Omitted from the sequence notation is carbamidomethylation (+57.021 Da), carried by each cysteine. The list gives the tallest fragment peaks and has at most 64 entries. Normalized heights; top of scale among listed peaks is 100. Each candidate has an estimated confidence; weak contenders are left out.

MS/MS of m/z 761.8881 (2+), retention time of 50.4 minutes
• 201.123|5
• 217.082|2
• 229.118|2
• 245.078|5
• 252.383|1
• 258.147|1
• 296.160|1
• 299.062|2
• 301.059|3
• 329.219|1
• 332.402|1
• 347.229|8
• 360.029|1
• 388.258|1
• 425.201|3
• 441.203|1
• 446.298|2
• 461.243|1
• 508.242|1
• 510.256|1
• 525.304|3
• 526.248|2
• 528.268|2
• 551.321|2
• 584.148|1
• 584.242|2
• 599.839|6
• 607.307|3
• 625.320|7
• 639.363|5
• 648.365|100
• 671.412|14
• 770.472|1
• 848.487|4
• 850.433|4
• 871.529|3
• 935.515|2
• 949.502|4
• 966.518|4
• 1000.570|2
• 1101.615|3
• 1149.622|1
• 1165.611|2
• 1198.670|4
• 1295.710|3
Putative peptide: DELTESPK[+72.0211]YIQK
Match confidence: low, 40%
Precursor neutral mass: 1521.762 Da
Ion assignments: y3 = 388.258, y4 = 551.321, y6 = 848.487, y7 = 935.515, y9 = 1165.611, b2 = 245.078, y2-NH3 = 258.147, b4-H2O = 441.203, a2 = 217.082

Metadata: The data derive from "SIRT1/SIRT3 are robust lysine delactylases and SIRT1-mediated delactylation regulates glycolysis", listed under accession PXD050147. Source species: Homo sapiens. Sample conditions: strain: HepG2; material: cells; health: hepatoblastoma; genotype: wild type; extract: lysine lactylation peptide enrichment (pan anti-Kla). Protein cleavage by trypsin. Mass spectrometer: Q Exactive HF. Fragmentation method: HCD.